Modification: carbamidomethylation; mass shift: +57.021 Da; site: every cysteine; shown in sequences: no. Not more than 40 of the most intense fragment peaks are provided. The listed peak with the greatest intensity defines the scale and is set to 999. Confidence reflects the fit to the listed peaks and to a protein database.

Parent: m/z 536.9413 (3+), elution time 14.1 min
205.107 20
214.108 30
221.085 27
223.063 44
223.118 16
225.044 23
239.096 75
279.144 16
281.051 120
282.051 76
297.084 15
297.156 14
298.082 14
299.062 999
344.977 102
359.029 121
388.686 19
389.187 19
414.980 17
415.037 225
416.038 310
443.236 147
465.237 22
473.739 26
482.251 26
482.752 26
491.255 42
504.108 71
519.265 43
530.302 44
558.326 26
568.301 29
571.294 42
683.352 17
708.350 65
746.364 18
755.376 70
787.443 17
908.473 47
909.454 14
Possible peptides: {"VGSTENIK[+72.0211]HQPGGGR": 0.40, "other": 0.60}
Assignments:
205.107 20 unassigned
214.108 30 unassigned
221.085 27 unassigned
223.063 44 unassigned
223.118 16 unassigned
225.044 23 unassigned
239.096 75 unassigned
279.144 16 unassigned
281.051 120 unassigned
282.051 76 unassigned
297.084 15 unassigned
297.156 14 unassigned
298.082 14 unassigned
299.062 999 unassigned
344.977 102 unassigned
359.029 121 unassigned
388.686 19 unassigned
389.187 19 unassigned
414.980 17 unassigned
415.037 225 unassigned
416.038 310 unassigned
443.236 147 y5
465.237 22 unassigned
473.739 26 unassigned
482.251 26 unassigned
482.752 26 unassigned
491.255 42 unassigned
504.108 71 unassigned
519.265 43 unassigned
530.302 44 unassigned
558.326 26 unassigned
568.301 29 y10^2
571.294 42 y6
683.352 17 y12^2
708.350 65 y7
746.364 18 y14-H2O^2
755.376 70 y14^2
787.443 17 unassigned
908.473 47 y8
909.454 14 unassigned

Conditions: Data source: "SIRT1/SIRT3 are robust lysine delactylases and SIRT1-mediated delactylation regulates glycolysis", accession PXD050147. The sample material stems from Homo sapiens. The study asks whether the sirtuins SIRT1 and SIRT3 remove lysine lactylation (Kla) and which proteins they target. Proteins from wild-type, SIRT1 knockout and SIRT3 knockout HepG2 cells were digested, and lactylated or acetylated peptides were enriched with pan-specific antibodies and quantified. Experimental condition: strain: HepG2; material: cells; health: hepatoblastoma; genotype: SIRT1 knockout; extract: lysine lactylation peptide enrichment (pan anti-Kla). enzyme=trypsin. For these measurements the instrument was Q Exactive HF and fragmentation was done by HCD.